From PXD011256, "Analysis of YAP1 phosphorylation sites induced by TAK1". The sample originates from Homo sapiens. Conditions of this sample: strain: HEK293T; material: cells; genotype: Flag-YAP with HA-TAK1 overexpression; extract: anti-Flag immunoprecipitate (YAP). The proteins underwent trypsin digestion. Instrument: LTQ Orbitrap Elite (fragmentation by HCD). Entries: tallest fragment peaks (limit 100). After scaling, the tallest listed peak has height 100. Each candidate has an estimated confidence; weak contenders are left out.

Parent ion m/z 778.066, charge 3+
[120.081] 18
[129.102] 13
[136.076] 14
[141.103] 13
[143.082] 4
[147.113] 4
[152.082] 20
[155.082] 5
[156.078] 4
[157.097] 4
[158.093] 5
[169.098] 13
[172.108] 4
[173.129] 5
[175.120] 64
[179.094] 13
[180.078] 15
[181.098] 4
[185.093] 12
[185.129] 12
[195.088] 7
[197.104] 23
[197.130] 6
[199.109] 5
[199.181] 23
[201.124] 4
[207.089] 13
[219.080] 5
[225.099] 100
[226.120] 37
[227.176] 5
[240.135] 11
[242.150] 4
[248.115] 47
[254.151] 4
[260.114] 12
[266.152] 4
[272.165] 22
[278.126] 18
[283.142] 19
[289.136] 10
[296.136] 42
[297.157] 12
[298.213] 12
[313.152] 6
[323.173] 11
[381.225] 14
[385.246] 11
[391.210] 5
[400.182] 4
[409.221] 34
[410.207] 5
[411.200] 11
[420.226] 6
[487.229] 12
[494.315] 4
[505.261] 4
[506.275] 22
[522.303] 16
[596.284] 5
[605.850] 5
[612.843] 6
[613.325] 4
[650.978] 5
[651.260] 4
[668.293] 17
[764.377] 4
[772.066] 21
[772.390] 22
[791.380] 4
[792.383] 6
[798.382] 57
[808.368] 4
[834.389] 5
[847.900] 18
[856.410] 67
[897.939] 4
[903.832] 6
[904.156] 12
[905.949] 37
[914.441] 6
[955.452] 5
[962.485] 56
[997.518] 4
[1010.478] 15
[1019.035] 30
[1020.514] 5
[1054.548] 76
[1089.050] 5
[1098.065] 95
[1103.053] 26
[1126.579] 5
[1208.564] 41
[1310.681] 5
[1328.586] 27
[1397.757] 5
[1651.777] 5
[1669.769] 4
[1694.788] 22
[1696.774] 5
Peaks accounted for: 136.076: Imm-Y, 157.097: internal-PS-CO, 158.093: y1-NH3, 173.129: internal-TV-CO, 175.120: y1, 181.098: internal-PT-H2O, 185.093: internal-PS, 185.129: internal-AI, 197.104: a2, 197.130: internal-VP, 199.109: internal-PT, 199.181: internal-II-CO, 201.124: internal-TV, 207.089: b2-H2O, 225.099: b2, 227.176: internal-II, 278.126: b3-H2O, 289.136: y2-NH3, 296.136: b3, 298.213: internal-AII, 381.225: a4, 385.246: internal-SAII, 391.210: b4-H2O, 409.221: b4, 506.275: y4, 522.303: b5, 764.377: y12++, 772.066: parent-H2O+++, 772.390: parent-NH3+++, 798.382: y6, 847.900: y14-NH3++, 856.410: y14++, 905.949: y15++, 962.485: y16++, 1019.035: y17++, 1054.548: y18++, 1089.050: y19-H2O++, 1098.065: y19++, 1208.564: y10, 1694.788: y14-NH3
Match: HSAIIVPSYRPTPDYETVMR
Confidence: 99%
Modifications: none
Chemical formula: C104H162N28O31S
Theoretical neutral mass: 2331.1682 Da
Share of listed intensity explained: 64%
Bonds covered: 11 of 19
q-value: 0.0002
From protein: Tyrosine-protein phosphatase non-receptor type 14 (PTPN14, Q15678)
Neutral mass: 2331.176 Da